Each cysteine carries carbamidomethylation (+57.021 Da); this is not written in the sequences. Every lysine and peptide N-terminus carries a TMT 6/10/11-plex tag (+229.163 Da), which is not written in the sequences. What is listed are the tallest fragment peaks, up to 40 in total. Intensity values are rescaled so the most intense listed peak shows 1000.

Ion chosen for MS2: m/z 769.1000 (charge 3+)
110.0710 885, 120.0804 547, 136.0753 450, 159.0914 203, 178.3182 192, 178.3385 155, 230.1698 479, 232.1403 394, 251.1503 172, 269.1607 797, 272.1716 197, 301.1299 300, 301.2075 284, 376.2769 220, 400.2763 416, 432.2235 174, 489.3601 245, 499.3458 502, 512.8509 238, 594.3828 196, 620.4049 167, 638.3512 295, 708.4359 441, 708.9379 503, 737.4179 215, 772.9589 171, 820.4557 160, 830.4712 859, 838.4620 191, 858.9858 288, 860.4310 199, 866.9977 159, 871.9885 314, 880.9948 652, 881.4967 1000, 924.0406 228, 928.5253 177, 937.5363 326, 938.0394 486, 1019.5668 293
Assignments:
269.1607	y2 +HL
432.2235	y3 +Y
301.2075	b1 +A
400.2763	b2 +V
499.3458	b3 +V
512.8509	b6++ +PAK
594.3828	b7++ +Y
708.4359	b9++ +LD
772.9589	b10++ +E
830.4712	b11++ +D
880.9948	b12++ +T
937.5363	b13++ +I
251.1503	y2-H2O
871.9885	b12-H2O++
928.5253	b13-H2O++
301.1299	internal-YH
110.0710	imm H
136.0753	imm Y
230.1698	intact tag
708.9379	b9++ isotope
881.4967	b12++ isotope
938.0394	b13++ isotope
Peptide: AVVPAKYLDEDTIYHL - 99%
PTMs: only the fixed ones
Formula: C102[13C]8H171N21[15N]2O30
Monoisotopic mass: 2304.2771 Da
Error: +0.5 ppm
Explained intensity: 69%
Bonds covered: 11 of 15
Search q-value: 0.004
Species: Homo sapiens

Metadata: This sample is of Homo sapiens origin. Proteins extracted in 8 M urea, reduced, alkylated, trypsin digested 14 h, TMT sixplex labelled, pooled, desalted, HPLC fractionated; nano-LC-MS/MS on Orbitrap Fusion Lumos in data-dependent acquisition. Conditions of this sample: material: cultured cells. Cleavage enzyme: trypsin. Instrument: Orbitrap Fusion Lumos; fragmentation: HCD.